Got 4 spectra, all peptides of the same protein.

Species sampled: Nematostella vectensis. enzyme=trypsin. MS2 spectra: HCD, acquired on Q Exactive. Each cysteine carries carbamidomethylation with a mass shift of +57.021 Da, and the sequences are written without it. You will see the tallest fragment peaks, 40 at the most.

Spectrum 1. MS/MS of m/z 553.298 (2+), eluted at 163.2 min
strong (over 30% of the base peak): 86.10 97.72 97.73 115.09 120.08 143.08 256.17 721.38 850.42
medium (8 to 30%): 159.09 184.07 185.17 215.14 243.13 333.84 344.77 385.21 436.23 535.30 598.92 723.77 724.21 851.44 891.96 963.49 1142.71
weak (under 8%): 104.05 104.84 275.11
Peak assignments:
- Imm-L/I, 86.10
- a1, 115.09
- Imm-F, 120.08
- b1, 143.08
- Imm-W, 159.09
- int(LE-CO), 215.14
- int(LE), 243.13
- b2, 256.17
- b3, 385.21
- y3, 436.23
- y4, 535.30
- y5, 721.38
- y6, 850.42
- y7, 963.49
Suggested sequence: [+43.0058]-VLEWVFNR
Estimated confidence: fairly confident, 85%

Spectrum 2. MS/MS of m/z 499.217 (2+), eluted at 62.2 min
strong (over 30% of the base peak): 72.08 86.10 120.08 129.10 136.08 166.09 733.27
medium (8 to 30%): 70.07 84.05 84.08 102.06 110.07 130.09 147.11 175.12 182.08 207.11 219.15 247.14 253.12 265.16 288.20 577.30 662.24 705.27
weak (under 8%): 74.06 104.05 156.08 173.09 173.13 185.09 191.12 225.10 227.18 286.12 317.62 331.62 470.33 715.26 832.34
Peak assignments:
- Imm-V, 72.08
- Imm-H, 110.07
- Imm-F, 120.08
- Imm-Y, 136.08
- y1, 166.09
- b2, 225.10
- y2-H2O, 247.14
- y2, 265.16
- b5²⁺, 331.62
- b5, 662.24
- b6-H2O, 715.26
- b6, 733.27
- b7, 832.34
Suggested sequence: HSNCYAVF
Estimated confidence: fairly confident, 90%

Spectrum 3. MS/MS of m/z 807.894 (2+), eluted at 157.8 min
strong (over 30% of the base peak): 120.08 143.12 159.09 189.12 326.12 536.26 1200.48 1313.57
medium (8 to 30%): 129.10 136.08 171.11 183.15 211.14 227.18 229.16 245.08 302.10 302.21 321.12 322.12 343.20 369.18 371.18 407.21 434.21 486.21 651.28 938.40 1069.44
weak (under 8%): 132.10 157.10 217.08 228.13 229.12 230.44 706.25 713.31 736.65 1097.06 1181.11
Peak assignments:
- y1, 132.10
- Imm-W, 159.09
- y2-H2O, 171.11
- y2, 189.12
- a2, 217.08
- b2, 245.08
- b3, 302.10
- y3, 302.21
- b8, 938.40
- b9, 1069.44
- b10, 1200.48
- b11, 1313.57
Suggested sequence: DEGWLAEHMMILGL
Estimated confidence: confident, 99%

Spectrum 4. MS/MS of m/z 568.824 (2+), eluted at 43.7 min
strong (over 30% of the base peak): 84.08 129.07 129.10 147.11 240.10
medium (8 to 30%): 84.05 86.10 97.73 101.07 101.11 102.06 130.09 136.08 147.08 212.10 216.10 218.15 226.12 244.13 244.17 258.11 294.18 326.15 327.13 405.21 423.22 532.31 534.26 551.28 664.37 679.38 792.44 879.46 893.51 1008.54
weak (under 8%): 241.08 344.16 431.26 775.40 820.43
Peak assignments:
- Imm-K-NH3, 84.08
- Imm-L/I, 86.10
- a1, 101.11
- y1-H2O, 129.10
- y1-NH3, 130.09
- y1, 147.11
- y2, 218.15
- b2-H2O, 226.12
- b2, 244.13
- y4, 431.26
- y5, 532.31
- y6, 679.38
- b7, 820.43
- y8, 893.51
- y9, 1008.54
Suggested sequence: KDTIFTNVAK
Estimated confidence: confident, 99%

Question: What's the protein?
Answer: phosphoenolpyruvate carboxykinase (GTP) (NEMVEDRAFT_v1g166171, A7S417).

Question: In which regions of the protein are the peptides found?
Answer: HSNCYAVF (68-75), DEGWLAEHMMILGL (253-266), KDTIFTNVAK (349-358), VLEWVFNR (536-543).

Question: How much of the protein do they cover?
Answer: Residue count: 40 covered of 627 total (6%).